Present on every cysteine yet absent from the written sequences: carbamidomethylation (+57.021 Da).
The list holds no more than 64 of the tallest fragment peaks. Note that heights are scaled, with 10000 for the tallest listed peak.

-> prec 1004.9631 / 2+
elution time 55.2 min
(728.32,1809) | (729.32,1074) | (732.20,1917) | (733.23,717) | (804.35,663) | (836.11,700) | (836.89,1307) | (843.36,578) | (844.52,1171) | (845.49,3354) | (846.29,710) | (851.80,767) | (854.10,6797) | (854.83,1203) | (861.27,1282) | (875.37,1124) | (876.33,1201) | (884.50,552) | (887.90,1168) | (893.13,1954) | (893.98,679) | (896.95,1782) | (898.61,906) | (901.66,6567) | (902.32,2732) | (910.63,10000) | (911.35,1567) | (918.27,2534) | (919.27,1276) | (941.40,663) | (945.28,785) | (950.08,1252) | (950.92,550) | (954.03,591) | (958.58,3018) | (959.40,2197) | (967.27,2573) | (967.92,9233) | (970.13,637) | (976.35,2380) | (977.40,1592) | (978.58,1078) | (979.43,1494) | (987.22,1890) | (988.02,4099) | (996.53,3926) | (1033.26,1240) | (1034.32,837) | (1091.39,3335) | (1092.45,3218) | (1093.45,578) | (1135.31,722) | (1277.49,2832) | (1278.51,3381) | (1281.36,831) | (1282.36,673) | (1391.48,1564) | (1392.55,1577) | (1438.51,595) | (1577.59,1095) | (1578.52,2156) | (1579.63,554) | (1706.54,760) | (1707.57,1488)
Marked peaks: 732.20 y7; 861.27 y8 +E; 918.27 y9 +G; 1033.26 y10 +D; 1281.36 y12 +FT; 854.83 y16++; 728.32 b7; 875.37 b8 +F; 976.35 b9 +T; 1091.39 b10 +D; 1277.49 b12 +GE; 1391.48 b13 +N; 1577.59 b15 +GE; 1706.54 b16 +E; 910.63 b17++ +I; 843.36 y8-H2O; 729.32 b7 iso1; 733.23 y7 iso1; 919.27 y9 iso1; 977.40 b9 iso1; 1034.32 y10 iso1; 1282.36 y12 iso1; 1392.55 b13 iso1
Top hit: VNSASLRFTDGENGEEING (99%)
Modified residues: none; Elemental formula: C82H129N25O34; Share of listed intensity explained: 34%; Bond coverage: 11 of 18; Protein match: Peptide methionine sulfoxide reductase MsrB (msrB, P0A748); Peptide ends: one end was not made by the enzyme; Order not fixed by the main ion series: V1-S3, A4-R7, G14-E15, N18-G19

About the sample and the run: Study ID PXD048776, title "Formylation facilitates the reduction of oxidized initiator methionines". The sample comes from Escherichia coli. Conditions of this sample: method: C18 nanoLC, Orbitrap Fusion Lumos, positive mode, DDA CID. The digestion used trypsin. The method of fragmentation was CID. Expect fragment mass errors of up to 0.5 m/z.